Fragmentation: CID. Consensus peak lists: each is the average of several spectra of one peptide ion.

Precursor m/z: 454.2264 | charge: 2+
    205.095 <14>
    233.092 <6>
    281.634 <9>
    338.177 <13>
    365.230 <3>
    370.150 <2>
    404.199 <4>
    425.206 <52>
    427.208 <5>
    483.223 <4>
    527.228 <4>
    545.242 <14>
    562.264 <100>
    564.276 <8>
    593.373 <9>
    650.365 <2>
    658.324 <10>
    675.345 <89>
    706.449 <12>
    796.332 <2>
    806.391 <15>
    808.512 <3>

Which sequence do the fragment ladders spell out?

For the precursor at m/z 454.2264 in charge state 2+, the neutral mass is 906.438 Da.

y series, read from the C-terminus, starting from water plus a proton (19.018):
y2 338.177: +319.159 = maybe R + Y; order not shown
y3 425.206: +87.029 = S
y4 562.264: +137.058 = H
y5 675.345: +113.081 = L/I
y6 806.391: +131.046 = M
The last y ion falls 101.05 short of MH+, which corresponds to T

b series, read from the N-terminus, beginning at a proton (1.007):
b2 233.092: +232.085 = maybe M + T; order not shown
b4 483.223: +250.131 = maybe H + L/I; order not shown
What remains between the final b ion and the whole peptide (MH+, less water)? 406.21 = an open gap

Reading, N- to C-terminus: TMLHS(319.159 Da) (unresolved stretches are given as masses). Any L could be I.

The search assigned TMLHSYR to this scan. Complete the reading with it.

319.159 = YR (calculated 319.164)
Whole peptide: calculated 906.438 Da, measured 906.438.

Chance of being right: 99%
Labelled peaks: 562.26 = y4 | 675.35 = y5 | 425.21 = y3 | 806.39 = y6 | 205.10 = a2 | 545.24 = y4-NH3 | 338.18 = y2 | 658.32 = y5-NH3 | 281.63 = y4^2+ | 233.09 = b2 | 483.22 = b4